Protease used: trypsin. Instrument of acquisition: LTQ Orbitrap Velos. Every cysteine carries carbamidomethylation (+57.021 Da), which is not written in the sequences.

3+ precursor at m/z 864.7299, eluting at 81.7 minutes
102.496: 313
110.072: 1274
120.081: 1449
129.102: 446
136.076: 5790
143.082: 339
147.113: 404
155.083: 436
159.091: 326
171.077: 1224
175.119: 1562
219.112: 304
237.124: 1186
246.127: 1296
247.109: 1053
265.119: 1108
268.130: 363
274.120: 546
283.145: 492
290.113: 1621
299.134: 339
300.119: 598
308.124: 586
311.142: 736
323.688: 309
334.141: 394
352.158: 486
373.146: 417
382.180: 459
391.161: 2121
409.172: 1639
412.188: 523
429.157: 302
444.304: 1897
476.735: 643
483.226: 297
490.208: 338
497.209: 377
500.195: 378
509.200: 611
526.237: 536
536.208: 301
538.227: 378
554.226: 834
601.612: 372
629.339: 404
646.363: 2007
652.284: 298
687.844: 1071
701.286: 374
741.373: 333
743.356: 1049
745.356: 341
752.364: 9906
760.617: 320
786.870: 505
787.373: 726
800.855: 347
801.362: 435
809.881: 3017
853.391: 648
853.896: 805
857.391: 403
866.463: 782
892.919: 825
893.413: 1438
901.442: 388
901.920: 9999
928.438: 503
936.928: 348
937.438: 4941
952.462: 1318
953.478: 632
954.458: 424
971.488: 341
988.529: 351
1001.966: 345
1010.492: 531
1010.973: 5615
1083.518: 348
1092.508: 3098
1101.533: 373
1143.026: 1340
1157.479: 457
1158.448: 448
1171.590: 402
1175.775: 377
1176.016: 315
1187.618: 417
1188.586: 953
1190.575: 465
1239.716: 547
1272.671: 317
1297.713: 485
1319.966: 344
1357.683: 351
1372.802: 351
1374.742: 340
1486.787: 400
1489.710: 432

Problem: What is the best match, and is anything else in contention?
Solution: GSYTYFAPSN[Deamidated]EAWENLDSDIRR
Match confidence: 99%
Not ruled out: none in contention

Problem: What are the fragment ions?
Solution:
y1 175.119
y3 444.304
y5 646.363
y5++ 323.688
y8 988.529
y11++ 687.844
y12++ 752.364
y13++ 809.881
y14++ 853.391
y15++ 901.920
y16++ 937.438
y17++ 1010.973
y18++ 1092.508
y19++ 1143.026
b3 308.124
b4 409.172
y5-NH3 629.339
y8-NH3 971.488
y12-H2O++ 743.356
y13-NH3++ 801.362
y15-H2O++ 892.919
y15-NH3++ 893.413
y16-H2O++ 928.438
y17-H2O++ 1001.966
b3-H2O 290.113
b4-H2O 391.161
b5-H2O 554.226
b6-H2O 701.286
internal FA 219.112
internal YT-CO 237.124
internal YT-H2O 247.109
internal YT 265.119
internal PSN[Deamidated] 300.119
internal TYF 412.188
internal TYFA 483.226
imm. F 120.081
imm. Y 136.076
imm. W 159.091
y14++ M+1 853.896

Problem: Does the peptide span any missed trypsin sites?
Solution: 1 (after R21).